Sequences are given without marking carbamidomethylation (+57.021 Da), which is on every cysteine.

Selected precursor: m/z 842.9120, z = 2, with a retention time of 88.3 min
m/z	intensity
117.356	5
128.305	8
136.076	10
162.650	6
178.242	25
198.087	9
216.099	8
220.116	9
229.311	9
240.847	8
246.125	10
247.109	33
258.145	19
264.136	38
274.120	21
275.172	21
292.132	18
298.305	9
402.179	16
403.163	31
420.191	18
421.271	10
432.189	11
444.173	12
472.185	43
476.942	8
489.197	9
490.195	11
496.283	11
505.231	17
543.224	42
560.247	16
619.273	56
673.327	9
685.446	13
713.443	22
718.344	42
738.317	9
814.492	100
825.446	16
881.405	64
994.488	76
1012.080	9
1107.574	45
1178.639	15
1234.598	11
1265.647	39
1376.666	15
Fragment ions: 275.17 y2 +QK | 505.23 y4 +DD | 619.27 y5 +N | 718.34 y6 +V | 881.41 y7 +Y | 994.49 y8 +L | 1107.57 y9 +I | 1265.65 y11 +SA | 292.13 b2 +QY | 420.19 b3 +Q | 258.15 y2-NH3 | 1376.67 y12-NH3 | 274.12 b2-H2O | 402.18 b3-H2O | 403.16 b3-NH3 | 490.20 b4-NH3 | 560.25 b5-H2O | 673.33 b6-H2O | 264.14 a2 | 198.09 internal QS-H2O | 216.10 internal QS | 444.17 internal VNDD | 136.08 imm. Y
Peptide: QYQSAILYVNDDQK - almost certain
PTMs: none
Backbone bonds with an ion: 9 of 13
From protein: peptide-methionine (S)-S-oxide reductase (msra-1, O02089)
Location: 84-97
Taxon: Caenorhabditis elegans
Measured neutral mass: 1683.809 Da

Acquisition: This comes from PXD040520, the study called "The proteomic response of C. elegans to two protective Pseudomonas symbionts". The origin of the sample is Caenorhabditis elegans. The sample: material: whole body; genotype: wild type; treatment: Escherichia coli OP50 (control); time: 12 h post L4 (young adult); medium: peptone-free medium plates. Enzyme: trypsin. Fragmentation: HCD; instrument: Orbitrap Fusion Lumos.